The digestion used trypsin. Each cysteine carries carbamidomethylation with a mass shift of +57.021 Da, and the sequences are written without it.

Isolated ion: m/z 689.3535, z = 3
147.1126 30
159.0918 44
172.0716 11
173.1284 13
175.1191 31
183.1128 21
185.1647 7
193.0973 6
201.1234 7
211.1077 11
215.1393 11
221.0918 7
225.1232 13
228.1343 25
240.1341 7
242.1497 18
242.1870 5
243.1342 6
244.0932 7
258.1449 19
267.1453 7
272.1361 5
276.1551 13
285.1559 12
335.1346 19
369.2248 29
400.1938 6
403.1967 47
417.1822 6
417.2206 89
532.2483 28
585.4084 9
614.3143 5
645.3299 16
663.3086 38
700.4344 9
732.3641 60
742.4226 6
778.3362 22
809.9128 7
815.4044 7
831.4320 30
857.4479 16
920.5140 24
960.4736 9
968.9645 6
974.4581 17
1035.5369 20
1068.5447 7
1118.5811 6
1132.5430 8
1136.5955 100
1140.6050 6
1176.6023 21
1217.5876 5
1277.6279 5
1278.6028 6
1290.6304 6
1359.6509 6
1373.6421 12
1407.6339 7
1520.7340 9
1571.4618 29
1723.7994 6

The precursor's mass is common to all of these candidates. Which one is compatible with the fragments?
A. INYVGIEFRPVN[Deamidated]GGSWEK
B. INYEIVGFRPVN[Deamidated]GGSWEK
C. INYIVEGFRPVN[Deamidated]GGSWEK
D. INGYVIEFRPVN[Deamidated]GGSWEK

Choose D, INGYVIEFRPVN[Deamidated]GGSWEK. Ion matches (b and y): 8 for A, 8 for B, 8 for C and 10 for D.

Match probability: 0.99
Assigned peaks: y1+ = 147.1126, y2+ = 276.1551, y6+ = 663.3086, y7+ = 778.3362, y9+ = 974.4581, y11+ = 1277.6279, y14++ = 809.9128, b2+ = 228.1343, b3+ = 285.1559, b17++ = 960.4736, y2-H2O+ = 258.1449, b2-NH3+ = 211.1077, b3-H2O+ = 267.1453, int NGY = 335.1346, immonium W = 159.0918